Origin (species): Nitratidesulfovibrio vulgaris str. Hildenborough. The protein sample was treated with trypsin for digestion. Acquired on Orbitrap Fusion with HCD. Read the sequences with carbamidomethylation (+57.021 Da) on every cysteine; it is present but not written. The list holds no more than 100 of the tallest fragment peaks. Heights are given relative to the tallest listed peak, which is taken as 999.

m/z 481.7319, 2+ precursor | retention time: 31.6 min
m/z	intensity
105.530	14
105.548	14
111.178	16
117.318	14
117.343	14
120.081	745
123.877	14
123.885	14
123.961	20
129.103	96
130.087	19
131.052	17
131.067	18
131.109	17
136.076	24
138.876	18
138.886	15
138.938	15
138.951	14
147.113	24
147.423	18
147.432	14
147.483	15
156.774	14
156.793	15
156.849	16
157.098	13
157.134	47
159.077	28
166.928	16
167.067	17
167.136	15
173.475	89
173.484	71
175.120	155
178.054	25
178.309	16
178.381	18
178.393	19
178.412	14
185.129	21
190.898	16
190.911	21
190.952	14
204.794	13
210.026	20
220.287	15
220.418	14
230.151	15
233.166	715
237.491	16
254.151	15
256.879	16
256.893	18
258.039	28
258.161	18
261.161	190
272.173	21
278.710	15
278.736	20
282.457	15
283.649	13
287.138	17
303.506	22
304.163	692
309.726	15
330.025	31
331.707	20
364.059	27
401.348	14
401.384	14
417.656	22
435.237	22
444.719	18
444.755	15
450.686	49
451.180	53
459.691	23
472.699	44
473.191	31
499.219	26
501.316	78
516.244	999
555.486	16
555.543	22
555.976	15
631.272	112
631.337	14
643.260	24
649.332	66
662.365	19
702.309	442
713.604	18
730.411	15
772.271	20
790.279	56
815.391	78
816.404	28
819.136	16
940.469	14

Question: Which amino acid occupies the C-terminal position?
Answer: Arginine [R].

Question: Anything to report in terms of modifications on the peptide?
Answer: No.

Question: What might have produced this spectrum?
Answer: FLADPDER
How sure: 0.99

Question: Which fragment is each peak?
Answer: y1 (175.120); y2 (304.163); y4 (516.244); y5 (631.272); y6 (702.309); y7 (815.391); b2 (261.161); y2-NH3 (287.138); y4-NH3 (499.219); a2 (233.166); int. LA-CO (157.134); int. LA (185.129); F immonium (120.081)

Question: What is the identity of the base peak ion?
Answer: The peak at m/z 516.244 is y4: the last 4 residues (PDER), charge 1+.